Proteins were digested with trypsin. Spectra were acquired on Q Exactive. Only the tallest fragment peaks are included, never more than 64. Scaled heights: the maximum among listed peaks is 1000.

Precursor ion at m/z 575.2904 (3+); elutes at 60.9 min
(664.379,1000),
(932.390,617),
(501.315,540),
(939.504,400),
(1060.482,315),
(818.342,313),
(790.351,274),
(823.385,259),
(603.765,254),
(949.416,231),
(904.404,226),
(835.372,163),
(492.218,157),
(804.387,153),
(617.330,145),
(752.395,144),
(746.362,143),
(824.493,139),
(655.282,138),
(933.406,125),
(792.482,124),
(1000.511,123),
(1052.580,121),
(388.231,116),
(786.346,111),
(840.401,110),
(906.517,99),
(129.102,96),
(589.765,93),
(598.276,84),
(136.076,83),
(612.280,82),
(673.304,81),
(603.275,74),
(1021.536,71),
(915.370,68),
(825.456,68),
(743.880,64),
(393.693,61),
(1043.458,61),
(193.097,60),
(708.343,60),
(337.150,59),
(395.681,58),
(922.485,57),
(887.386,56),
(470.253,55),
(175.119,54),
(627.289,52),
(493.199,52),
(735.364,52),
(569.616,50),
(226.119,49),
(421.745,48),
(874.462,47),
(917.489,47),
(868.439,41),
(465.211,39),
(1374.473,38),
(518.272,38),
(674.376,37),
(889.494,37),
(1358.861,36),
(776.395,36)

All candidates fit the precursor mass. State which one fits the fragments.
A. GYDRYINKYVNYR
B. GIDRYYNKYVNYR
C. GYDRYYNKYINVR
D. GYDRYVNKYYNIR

C, sequence GYDRYYNKYINVR.

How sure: confident, 99%
Interpreted peaks: immonium Y 136.076, y1 175.119, a2 193.097, y3 388.231, b4 492.218, y4 501.315, prec-17^3 569.616, b9-18^2 603.275, b9-17^2 603.765, b9^2 612.280, a5 627.289, b5 655.282, y5 664.379, y11-17^2 743.880, y11^2 752.395, a6 790.351, y6 792.482, b6 818.342, y7-17 889.494, y7 906.517, b7-17 915.370, b7 932.390, b8-17 1043.458, b8 1060.482